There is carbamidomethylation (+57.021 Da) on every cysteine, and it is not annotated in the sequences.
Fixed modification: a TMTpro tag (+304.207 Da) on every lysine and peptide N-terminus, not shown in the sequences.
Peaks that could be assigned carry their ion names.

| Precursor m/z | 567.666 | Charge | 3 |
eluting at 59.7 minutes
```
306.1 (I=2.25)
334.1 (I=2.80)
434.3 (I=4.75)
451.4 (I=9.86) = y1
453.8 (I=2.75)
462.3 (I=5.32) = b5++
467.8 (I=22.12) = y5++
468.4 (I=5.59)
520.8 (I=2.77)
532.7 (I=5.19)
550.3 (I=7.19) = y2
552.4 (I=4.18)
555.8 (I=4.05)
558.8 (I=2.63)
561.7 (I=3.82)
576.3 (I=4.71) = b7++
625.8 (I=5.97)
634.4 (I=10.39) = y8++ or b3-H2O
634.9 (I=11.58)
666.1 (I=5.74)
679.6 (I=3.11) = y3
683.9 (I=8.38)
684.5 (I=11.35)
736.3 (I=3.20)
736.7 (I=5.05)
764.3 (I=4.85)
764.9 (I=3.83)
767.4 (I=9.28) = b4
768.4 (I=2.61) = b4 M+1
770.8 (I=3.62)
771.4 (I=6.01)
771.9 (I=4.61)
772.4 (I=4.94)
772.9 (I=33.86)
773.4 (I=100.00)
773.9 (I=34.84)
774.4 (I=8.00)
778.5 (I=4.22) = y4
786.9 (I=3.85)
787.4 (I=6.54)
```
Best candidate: EFADRVEVK
Est. probability: 99%
Modified residues: only the fixed ones; Formula: C64[13C]14H127N15[15N]4O22; Cleavages seen: 5 of 8; Organism: Streptomyces formicae; Measured neutral mass: 1699.976 Da

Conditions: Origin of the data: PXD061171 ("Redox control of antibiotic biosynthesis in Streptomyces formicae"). The sample comes from Streptomyces formicae. Recorded for this sample: material: whole-cell biomass; medium: SFM agar; time: 5 days growth. Digestion of the proteins employed trypsin. MS2 spectra: CID, acquired on Orbitrap Eclipse. Fragment masses are of low resolution, good to about 0.5 m/z.